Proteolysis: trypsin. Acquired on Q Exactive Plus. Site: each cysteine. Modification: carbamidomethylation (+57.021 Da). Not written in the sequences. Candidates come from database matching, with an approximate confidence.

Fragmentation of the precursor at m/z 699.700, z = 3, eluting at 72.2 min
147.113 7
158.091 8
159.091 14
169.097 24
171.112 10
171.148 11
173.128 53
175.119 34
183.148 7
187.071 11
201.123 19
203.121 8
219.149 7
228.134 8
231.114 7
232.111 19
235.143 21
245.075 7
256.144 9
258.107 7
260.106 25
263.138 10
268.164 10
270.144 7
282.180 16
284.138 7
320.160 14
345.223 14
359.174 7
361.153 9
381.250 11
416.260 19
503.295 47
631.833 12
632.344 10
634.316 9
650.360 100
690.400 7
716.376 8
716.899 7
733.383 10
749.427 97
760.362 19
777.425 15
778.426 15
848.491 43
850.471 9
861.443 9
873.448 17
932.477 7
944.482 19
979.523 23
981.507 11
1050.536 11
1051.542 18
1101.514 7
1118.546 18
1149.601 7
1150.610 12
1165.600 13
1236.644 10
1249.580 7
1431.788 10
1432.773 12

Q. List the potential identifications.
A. {"VYGLSNVQAGEMVVFSAGLR": "confident"}

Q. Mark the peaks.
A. 650.360 -> y6; 749.427 -> y7; 173.128 -> int(LS-CO); 503.295 -> y5; 848.491 -> y8; 175.119 -> y1; 979.523 -> y9; 235.143 -> a2; 416.260 -> y4; 201.123 -> int(LS); 1118.546 -> b11; 345.223 -> y3; 320.160 -> b3; 1165.600 -> y11; 187.071 -> int(GE); 1236.644 -> y12; 733.383 -> b7; 263.138 -> b2; 171.112 -> int(GL); 632.344 -> y6-H2O; 634.316 -> b6; 861.443 -> b8; 158.091 -> y1-NH3; 203.121 -> int(MV-CO); 228.134 -> int(VQ); 1101.514 -> b11-NH3; 258.107 -> int(AGE); 932.477 -> b9; 1249.580 -> b12; 231.114 -> int(MV)

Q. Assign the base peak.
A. The signal at m/z 650.360 is annotated y6: the last 6 residues (FSAGLR), charge 1+.

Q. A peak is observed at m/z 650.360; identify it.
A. The peak at m/z 650.360 is y6: the last 6 residues (FSAGLR), charge 1+.

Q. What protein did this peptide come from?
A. ATP synthase subunit alpha (PTTT1_LOCUS15819, A0A8J9S2W4), residues 59 to 78 (shared; other genes: 1).